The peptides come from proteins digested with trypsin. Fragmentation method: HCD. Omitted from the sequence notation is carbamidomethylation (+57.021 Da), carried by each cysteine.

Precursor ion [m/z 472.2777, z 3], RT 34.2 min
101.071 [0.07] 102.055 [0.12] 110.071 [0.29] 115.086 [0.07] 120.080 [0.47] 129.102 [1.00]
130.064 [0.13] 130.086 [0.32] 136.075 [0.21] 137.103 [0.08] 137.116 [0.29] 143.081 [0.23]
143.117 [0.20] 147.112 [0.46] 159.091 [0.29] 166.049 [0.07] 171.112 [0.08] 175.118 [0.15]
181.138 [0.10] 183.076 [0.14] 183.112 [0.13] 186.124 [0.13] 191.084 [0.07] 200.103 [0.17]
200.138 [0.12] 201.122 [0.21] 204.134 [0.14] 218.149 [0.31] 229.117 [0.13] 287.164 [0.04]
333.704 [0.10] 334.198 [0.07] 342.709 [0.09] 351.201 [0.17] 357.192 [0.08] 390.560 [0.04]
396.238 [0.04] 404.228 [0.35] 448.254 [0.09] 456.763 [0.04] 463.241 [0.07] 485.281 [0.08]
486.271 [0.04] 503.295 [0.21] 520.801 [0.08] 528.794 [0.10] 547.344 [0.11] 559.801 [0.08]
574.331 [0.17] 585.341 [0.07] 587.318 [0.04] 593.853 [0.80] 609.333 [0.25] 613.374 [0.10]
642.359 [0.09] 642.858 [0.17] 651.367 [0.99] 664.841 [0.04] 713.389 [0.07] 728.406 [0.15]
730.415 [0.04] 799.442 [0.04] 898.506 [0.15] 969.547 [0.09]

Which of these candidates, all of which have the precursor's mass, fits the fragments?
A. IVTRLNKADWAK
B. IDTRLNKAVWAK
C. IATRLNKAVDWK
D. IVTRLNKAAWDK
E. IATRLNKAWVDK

Choice B, IDTRLNKAVWAK. Matched ions (b and y): 4 for A, 10 for B, 2 for C, 2 for D and 2 for E.

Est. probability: 0.99
Explained peaks:
ion	m/z
y1-H2O	129.102
y1-NH3	130.086
AV-CO internal	143.117
y1	147.112
immonium W	159.091
AV internal	171.112
y2-H2O	200.138
a2	201.122
y2	218.149
b2	229.117
AVW internal	357.192
y10 3+	396.238
y3	404.228
b8-NH3 2+	448.254
b8 2+	456.763
y4-H2O	485.281
y4	503.295
y5	574.331
y10-NH3 2+	585.341
y10 2+	593.853
y11-H2O 2+	642.359
y11-NH3 2+	642.858
y11 2+	651.367
b6	713.389
y7-NH3	799.442